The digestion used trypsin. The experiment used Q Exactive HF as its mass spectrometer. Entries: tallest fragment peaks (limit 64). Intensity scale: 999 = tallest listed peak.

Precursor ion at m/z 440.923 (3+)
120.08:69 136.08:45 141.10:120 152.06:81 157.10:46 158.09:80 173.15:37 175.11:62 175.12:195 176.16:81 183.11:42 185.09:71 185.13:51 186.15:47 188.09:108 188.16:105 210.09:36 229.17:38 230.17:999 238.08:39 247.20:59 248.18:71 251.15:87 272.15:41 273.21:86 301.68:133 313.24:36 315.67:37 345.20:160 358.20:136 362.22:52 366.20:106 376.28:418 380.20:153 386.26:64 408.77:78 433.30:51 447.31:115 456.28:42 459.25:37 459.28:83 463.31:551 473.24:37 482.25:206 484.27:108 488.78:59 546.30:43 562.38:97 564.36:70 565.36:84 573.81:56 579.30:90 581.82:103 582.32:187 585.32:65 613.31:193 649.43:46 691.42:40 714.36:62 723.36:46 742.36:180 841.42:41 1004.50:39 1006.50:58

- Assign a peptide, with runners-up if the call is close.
  1. (tmt)-DREEVSK(tmt) 0.99

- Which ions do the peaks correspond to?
  230.17: cleaved tag | 251.15: b2²⁺ | 315.67: b3²⁺ | 345.20: b1 | 376.28: y1 | 380.20: b4²⁺ | 463.31: y2 | 473.24: b6²⁺ | 484.27: b2-NH3 | 488.78: y6²⁺ | 562.38: y3 | 613.31: b3-NH3 | 691.42: y4 | 742.36: b4-NH3 | 841.42: b5-NH3

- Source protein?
  Protein CDV3 (Cdv3, Q4VAA2), residues 249 to 255.